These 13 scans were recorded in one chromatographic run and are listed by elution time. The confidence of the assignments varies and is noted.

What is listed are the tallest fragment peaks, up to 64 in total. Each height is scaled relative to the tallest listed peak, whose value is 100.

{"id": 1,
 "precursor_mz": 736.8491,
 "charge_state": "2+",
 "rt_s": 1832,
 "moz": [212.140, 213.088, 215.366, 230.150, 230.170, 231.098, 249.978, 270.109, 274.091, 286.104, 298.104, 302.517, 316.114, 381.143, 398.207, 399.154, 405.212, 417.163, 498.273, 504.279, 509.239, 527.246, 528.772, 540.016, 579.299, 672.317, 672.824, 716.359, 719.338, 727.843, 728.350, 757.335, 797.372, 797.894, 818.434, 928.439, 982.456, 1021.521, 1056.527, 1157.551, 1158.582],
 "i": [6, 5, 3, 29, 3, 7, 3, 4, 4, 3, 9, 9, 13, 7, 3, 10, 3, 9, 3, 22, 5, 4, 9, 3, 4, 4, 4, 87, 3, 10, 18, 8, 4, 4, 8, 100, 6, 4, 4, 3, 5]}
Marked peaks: 716.359 y6 | 504.279 y4 | 316.114 b3 | 399.154 b4-H2O | 727.843 parent-H2O^2+ | 528.772 y9^2+ | 417.163 b4 | 298.104 b3-H2O | 757.335 b7 | 213.088 internal PD | 1056.527 y9 | 579.299 y10^2+
Peptide: DEATLNP[Oxidation]PDTDIR (prob. 35%)

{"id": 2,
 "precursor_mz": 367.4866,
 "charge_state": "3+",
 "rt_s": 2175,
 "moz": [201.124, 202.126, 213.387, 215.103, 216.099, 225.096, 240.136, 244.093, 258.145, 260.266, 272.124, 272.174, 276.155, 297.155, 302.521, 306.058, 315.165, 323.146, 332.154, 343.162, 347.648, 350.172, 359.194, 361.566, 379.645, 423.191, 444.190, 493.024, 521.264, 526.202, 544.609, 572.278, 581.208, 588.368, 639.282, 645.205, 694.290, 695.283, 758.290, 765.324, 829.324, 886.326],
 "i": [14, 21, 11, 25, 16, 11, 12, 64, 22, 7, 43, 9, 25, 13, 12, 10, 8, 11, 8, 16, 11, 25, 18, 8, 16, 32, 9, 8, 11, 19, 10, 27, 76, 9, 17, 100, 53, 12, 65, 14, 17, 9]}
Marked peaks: 645.205 y4 | 581.208 y4-CH4SO | 758.290 y5 | 244.093 internal DGA | 694.290 y5-CH4SO | 272.124 b3 | 423.191 y3 | 276.155 y2 | 215.103 b2 | 258.145 y2-H2O | 359.194 y3-CH4SO | 829.324 y6 | 343.162 b4 | 379.645 y5^2+ | 765.324 y6-CH4SO | 347.648 y5-CH4SO^2+ | 315.165 a4
Peptide: VDGALC[Cysteinyl]M[Oxidation]EK (prob. 90%)
Precursor error: +2.9 ppm | Explained intensity: 65% | Cleavages seen: 6 of 8 | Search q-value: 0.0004 | Organism: Homo sapiens

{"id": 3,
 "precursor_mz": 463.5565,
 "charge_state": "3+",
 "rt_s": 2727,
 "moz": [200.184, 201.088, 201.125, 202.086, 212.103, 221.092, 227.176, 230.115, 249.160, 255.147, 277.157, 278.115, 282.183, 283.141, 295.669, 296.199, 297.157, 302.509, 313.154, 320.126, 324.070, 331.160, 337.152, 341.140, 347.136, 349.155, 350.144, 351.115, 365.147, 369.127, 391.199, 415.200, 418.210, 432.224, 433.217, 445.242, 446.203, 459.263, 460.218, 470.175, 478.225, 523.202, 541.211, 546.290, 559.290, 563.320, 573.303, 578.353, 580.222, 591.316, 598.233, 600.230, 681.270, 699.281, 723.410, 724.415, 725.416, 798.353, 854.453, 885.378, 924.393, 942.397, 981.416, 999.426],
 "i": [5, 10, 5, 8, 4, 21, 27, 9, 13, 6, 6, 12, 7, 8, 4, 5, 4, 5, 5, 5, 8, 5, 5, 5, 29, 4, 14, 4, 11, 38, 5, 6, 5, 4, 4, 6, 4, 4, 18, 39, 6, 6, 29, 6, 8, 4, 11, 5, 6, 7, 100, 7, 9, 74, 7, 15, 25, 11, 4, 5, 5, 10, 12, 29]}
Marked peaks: 598.233 y5 | 699.281 y6 | 470.175 y3 | 369.127 y2 | 541.211 y4 | 999.426 y10 | 227.176 b2 | 221.092 internal YG | 350.144 y6^2+ | 249.160 internal IY-CO | 981.416 y10-H2O | 278.115 internal YGG | 573.303 b6-H2O | 365.147 internal YGGS | 798.353 y7 | 942.397 y9 | 230.115 internal TGA | 681.270 y6-H2O | 324.070 internal TC[Cysteinyl] | 591.316 b6 | 580.222 y5-H2O | 523.202 y4-H2O | 277.157 internal IY | 391.199 internal IYGG | 341.140 y6-H2O^2+ | 201.125 internal VT | 924.393 y9-H2O | 885.378 y8 | 331.160 internal TGAT | 351.115 y2-H2O | 212.103 internal TGA-H2O | 563.320 a6
Peptide: IIYGGSVTGATC[Cysteinyl]K (prob. 90%)
Precursor error: +0.1 ppm | Explained intensity: 69% | Cleavages seen: 10 of 12 | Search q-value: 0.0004 | Organism: Homo sapiens

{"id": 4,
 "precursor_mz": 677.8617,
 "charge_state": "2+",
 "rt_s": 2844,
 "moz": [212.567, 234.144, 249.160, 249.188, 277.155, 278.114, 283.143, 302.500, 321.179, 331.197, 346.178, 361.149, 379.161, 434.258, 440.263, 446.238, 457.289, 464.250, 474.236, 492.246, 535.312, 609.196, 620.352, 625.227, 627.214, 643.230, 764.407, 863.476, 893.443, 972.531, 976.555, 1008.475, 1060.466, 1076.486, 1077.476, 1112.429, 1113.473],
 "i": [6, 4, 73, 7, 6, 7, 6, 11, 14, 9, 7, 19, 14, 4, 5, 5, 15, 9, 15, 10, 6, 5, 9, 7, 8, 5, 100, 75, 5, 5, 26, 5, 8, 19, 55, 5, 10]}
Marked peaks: 764.407 y6 | 863.476 y7 | 976.555 y8 | 361.149 b4-H2O | 457.289 y3 | 474.236 b5-H2O | 379.161 b4 | 492.246 b5 | 620.352 y4 | 464.250 a5 | 278.114 b3 | 446.238 internal YPK[Carbamidomethyl] | 440.263 y3-NH3
Peptide: GGYTLVSGYPK[Carbamidomethyl]R (prob. 70%)

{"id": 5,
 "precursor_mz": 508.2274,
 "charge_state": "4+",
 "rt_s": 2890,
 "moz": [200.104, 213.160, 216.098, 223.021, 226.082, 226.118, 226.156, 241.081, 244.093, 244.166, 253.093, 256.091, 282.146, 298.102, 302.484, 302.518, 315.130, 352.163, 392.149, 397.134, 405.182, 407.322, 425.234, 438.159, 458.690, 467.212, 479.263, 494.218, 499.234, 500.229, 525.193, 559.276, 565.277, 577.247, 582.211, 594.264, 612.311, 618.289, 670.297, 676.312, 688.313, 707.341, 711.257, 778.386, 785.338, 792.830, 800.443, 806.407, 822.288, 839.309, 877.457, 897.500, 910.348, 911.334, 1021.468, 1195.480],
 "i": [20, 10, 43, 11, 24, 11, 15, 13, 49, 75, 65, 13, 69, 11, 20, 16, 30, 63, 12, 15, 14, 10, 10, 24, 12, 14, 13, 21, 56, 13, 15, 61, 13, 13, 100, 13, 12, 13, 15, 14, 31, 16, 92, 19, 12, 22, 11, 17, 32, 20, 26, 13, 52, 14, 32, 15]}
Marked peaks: 582.211 y4 | 711.257 y5 | 910.348 y7 | 244.093 b2 | 216.098 a2 | 822.288 y6-NH3 | 1021.468 b10 | 315.130 b3 | 226.082 b2-H2O | 792.830 y14-H2O^2+ | 839.309 y6 | 525.193 y3 | 397.134 y2 | 1195.480 y10 | 467.212 b9-NH3^2+ | 298.102 b3-NH3
Peptide: NEAIQAAHDAVAQEGQC[Cysteinyl]R (prob. 85%)
Precursor error: +3.1 ppm | Explained intensity: 39% | Cleavages seen: 10 of 17 | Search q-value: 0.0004 | Organism: Homo sapiens

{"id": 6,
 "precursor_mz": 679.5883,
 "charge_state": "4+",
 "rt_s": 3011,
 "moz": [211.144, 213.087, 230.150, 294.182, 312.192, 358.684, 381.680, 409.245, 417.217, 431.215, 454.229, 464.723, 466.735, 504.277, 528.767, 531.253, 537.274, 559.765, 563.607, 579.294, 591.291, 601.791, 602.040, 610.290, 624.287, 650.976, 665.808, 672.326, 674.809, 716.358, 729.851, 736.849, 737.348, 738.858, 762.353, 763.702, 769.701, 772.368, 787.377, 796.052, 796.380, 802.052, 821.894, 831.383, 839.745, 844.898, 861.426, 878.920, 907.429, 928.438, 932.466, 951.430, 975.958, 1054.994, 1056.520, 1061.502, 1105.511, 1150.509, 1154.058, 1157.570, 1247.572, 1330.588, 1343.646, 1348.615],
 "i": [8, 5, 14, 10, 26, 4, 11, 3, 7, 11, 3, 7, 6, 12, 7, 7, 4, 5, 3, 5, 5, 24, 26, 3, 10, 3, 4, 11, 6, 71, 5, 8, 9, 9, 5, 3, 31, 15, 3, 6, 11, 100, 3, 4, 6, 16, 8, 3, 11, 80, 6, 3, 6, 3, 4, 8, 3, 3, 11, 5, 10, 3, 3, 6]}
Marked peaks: nothing assigned
Peptide: unidentified

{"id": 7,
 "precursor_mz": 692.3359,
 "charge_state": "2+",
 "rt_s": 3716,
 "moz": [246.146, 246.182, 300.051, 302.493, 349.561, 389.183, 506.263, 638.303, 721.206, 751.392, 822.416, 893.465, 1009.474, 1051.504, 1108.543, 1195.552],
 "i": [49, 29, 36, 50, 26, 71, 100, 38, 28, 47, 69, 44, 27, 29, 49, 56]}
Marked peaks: 822.416 y7 | 1108.543 y11 | 751.392 y6 | 893.465 y8 | 638.303 y5 | 246.182 y2
Peptide: STSGGTAALGC[Cysteinyl]LVK (prob. 40%)

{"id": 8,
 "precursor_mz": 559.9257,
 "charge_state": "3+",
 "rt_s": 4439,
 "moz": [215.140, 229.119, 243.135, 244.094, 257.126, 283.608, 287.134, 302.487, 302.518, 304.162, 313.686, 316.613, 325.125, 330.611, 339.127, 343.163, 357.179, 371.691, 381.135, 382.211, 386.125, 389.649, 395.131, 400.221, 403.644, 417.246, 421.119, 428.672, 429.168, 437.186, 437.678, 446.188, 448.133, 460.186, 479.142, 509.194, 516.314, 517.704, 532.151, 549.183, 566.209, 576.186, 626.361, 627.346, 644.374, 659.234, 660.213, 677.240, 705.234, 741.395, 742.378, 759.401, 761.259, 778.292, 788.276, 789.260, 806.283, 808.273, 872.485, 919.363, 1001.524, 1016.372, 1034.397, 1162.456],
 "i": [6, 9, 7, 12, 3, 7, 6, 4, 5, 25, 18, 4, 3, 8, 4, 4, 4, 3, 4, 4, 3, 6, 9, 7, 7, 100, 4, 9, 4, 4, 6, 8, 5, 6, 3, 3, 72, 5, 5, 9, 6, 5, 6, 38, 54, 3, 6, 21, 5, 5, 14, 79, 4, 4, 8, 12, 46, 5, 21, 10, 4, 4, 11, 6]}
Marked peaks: 417.246 y3 | 759.401 y6 | 516.314 y4 | 644.374 y5 | 806.283 b6 | 627.346 y5-NH3 | 304.162 y2 | 872.485 y7 | 677.240 b5 | 313.686 y5-H2O^2+ | 742.378 y6-NH3 | 789.260 b6-NH3 | 244.094 internal DQ | 1034.397 b8 | 919.363 b7 | 549.183 b4 | 229.119 internal LD | 788.276 b6-H2O | 400.221 y3-NH3 | 243.135 internal EL | 215.140 internal EL-CO | 660.213 b5-NH3 | 1162.456 b9 | 287.134 y2-NH3 | 626.361 y5-H2O | 705.234 internal PC[Cysteinyl]QQE | 532.151 b4-NH3 | 448.133 internal PC[Cysteinyl]Q | 741.395 y6-H2O | 421.119 b3 | 778.292 a6 | 1001.524 y8 | 343.163 internal DQV | 357.179 internal LDQ | 371.691 y6-NH3^2+ | 659.234 b5-H2O | 257.126 internal QQ | 479.142 internal C[Cysteinyl]QQ
Peptide: TPC[Cysteinyl]QQELDQVLER (prob. 85%)
Precursor error: +3.3 ppm | Explained intensity: 83% | Cleavages seen: 9 of 12 | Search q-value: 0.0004 | Organism: Homo sapiens

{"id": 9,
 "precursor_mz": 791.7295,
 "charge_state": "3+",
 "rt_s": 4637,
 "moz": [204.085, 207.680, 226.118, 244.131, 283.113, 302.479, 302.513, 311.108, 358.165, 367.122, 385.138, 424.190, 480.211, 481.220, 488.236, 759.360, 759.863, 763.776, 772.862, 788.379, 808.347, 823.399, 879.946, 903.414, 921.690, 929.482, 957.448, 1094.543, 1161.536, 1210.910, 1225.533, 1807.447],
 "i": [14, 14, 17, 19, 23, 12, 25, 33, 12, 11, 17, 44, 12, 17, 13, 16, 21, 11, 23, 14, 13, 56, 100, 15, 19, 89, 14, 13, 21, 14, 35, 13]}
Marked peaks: 879.946 y15^2+ | 929.482 y16^2+ | 823.399 y14^2+ | 772.862 y13^2+ | 385.138 b4-H2O
Peptide: EGDTLVLTC[Cysteinyl]AVTGNPRPNQIR (prob. 30%)

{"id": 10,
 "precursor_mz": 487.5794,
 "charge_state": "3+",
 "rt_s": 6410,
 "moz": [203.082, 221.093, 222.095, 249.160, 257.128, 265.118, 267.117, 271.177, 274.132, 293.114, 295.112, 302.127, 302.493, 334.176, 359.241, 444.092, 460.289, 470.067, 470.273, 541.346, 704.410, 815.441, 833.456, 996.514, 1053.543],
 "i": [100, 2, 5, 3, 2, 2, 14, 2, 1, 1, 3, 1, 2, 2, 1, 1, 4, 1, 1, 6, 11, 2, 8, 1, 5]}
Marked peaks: 267.117 a2 | 704.410 y6 | 833.456 y7 | 541.346 y5 | 1053.543 y9 | 295.112 b2 | 815.441 y7-H2O | 271.177 y5^2+ | 334.176 internal YLG | 359.241 y3 | 996.514 y8
Peptide: MYLGYEYVT[Dehydrated]AIR (prob. 50%)

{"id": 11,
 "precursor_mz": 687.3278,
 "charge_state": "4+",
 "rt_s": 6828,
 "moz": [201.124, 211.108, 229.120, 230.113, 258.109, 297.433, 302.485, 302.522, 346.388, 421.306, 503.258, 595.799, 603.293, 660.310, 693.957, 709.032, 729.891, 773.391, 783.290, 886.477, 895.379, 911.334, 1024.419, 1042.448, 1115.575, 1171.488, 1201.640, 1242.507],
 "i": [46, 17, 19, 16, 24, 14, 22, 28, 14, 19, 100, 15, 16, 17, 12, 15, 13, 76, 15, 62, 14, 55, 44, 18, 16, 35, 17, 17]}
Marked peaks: 503.258 y5 | 773.391 b8-H2O | 886.477 b9-H2O | 911.334 y6 | 201.124 a2 | 1024.419 y7 | 1171.488 y8 | 258.109 internal DAA | 229.120 b2 | 660.310 b7-H2O | 211.108 b2-H2O | 603.293 b6-H2O
Peptide: EVGTPHGIILDSVDAAFIC[Glutathione]PGSSR (prob. 40%)

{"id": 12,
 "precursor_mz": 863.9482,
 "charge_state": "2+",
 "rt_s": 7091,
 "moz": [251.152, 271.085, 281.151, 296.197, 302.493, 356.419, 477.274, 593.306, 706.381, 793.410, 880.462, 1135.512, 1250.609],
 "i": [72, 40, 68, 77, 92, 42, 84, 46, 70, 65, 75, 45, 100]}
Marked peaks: 1250.609 b11 | 477.274 y4 | 296.197 internal PVV | 880.462 b8 | 251.152 b2 | 706.381 b6 | 281.151 y2 | 793.410 b7 | 593.306 b5
Peptide: LHVDQLSSPWSPVVY (prob. 99%)
Precursor error: +5.3 ppm | Explained intensity: 75% | Cleavages seen: 7 of 14 | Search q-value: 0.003 | Organism: Homo sapiens

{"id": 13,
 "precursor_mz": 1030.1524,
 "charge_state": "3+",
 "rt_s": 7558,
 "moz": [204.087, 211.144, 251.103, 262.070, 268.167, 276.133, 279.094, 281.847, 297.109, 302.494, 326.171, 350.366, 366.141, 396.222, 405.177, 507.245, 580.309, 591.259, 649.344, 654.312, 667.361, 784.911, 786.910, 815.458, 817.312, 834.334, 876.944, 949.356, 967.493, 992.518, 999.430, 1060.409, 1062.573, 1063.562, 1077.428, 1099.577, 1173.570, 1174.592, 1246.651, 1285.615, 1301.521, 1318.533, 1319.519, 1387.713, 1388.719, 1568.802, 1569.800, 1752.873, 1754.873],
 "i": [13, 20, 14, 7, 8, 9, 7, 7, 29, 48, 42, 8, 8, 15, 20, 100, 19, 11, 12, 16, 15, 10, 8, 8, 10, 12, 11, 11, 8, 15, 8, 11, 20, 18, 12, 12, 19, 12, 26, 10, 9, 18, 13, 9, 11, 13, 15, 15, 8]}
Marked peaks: 507.245 y4 | 326.171 internal PLD | 297.109 y2 | 211.144 internal PL | 405.177 b4 | 580.309 internal PSPGLQ | 1318.533 b13-H2O | 654.312 y5 | 396.222 internal PGLQ | 1569.800 y14 iso1 | 1752.873 y16 | 1319.519 b13-NH3 | 1568.802 y14 | 1077.428 b10 | 834.334 b7 | 876.944 y16^2+ | 591.259 b5 | 1060.409 b10-NH3 | 949.356 b8 | 817.312 b7-NH3 | 784.911 y14^2+ | 276.133 b3 | 268.167 internal PGL | 279.094 y2-H2O
Peptide: AGFEWNEDGAGTTPSPGLQPAHLTFPLDY (prob. 90%)
Precursor error: +3.3 ppm | Explained intensity: 57% | Cleavages seen: 11 of 28 | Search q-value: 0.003 | Organism: Homo sapiens

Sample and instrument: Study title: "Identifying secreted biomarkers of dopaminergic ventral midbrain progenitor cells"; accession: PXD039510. Sample organism: Homo sapiens. Proteolysis was carried out with trypsin. These are HCD spectra.